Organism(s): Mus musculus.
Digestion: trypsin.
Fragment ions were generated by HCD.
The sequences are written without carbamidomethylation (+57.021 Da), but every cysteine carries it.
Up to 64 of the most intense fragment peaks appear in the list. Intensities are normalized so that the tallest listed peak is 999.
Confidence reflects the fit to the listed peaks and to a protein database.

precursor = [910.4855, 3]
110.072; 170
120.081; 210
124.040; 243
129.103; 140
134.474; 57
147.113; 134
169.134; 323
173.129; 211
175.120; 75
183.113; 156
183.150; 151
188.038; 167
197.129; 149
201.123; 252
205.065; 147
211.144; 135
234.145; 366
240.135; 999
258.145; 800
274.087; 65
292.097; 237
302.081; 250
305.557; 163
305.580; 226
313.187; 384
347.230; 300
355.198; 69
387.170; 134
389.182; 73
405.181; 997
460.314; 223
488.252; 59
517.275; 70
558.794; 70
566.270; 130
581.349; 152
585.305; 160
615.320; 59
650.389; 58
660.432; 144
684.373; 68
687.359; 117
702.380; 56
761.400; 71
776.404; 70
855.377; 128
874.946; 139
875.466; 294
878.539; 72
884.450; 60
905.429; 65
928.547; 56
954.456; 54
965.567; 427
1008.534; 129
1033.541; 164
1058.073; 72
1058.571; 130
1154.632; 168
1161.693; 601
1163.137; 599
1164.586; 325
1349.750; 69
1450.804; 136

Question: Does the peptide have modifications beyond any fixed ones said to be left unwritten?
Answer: Yes, it is modified: oxidation on M4.

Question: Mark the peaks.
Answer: {"147.113": "y1", "234.145": "y2", "347.230": "y3", "460.314": "y4", "660.432": "y6", "878.539": "y8", "965.567": "y9", "1161.693": "y11", "581.349": "y11++", "1349.750": "y13", "1450.804": "y14", "1008.534": "y20++", "1058.073": "y21++", "1163.137": "y23++", "201.123": "b2", "258.145": "b3", "405.181": "b4", "615.320": "b6", "129.103": "y1-H2O", "1154.632": "y23-NH3++", "183.113": "b2-H2O", "240.135": "b3-H2O", "387.170": "b4-H2O", "650.389": "b7-CH4SO", "173.129": "a2", "169.134": "int. PV-CO", "183.150": "int. PL-CO", "197.129": "int. PV", "205.065": "int. GM[+15.9949]", "211.144": "int. PL", "274.087": "int. SGM[+15.9949]-H2O", "292.097": "int. SGM[+15.9949]", "355.198": "int. PVSA", "389.182": "int. VTGM", "110.072": "imm H", "120.081": "imm F", "1058.571": "y21++ iso1"}

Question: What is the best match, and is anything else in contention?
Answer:
  LSGM[+15.9949]PLVSANHGVTGMPVSAFTVILSK | near certain, 99%

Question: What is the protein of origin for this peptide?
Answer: Collagen alpha-1(X) chain (Col10a1, Q05306), residues 534 to 560.